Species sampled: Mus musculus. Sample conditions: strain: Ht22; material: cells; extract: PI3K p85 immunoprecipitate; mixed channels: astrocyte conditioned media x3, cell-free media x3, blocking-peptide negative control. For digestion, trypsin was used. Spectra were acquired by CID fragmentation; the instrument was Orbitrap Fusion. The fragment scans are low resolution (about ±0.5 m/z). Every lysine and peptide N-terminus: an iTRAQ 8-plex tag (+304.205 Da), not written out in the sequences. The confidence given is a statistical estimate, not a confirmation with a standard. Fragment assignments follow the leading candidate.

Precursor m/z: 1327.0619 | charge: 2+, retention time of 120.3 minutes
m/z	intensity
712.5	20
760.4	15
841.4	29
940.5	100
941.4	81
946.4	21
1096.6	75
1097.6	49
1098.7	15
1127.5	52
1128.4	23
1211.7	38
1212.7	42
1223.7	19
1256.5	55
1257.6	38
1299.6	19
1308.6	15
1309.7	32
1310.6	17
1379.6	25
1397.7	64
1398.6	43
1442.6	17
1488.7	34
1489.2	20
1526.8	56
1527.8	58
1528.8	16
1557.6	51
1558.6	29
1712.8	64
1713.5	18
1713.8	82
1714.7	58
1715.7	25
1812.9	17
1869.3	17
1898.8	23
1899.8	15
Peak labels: b3 at 712.5; b4 at 841.4; b5 at 940.5; y8 at 941.4; b7 at 1096.6; b7+i at 1097.6; y10 at 1127.5; y10+i at 1128.4; b8 at 1211.7; y11 at 1256.5; y11+i at 1257.6; b10-H2O at 1379.6; b10 at 1397.7; b10+i at 1398.6; y13 at 1442.6; b11 at 1526.8; b11+i at 1527.8; y14 at 1557.6; y14+i at 1558.6; b13 at 1712.8; y16 at 1713.8; y16+i at 1714.7; y17 at 1812.9; b15 at 1898.8; b15+i at 1899.8
Interpretation: DYEEVGVDSVEGEGEEEGEEY
Conf.: 90%
Modifications: only the fixed ones
Molecular formula: C104[13C]7H161N24[15N]O50
Monoisotopic mass: 2652.1029 Da
Precursor error: +2.4 ppm
Explained intensity: 78%
Backbone bonds with an ion: 9 of 20
Neutral mass: 2652.109 Da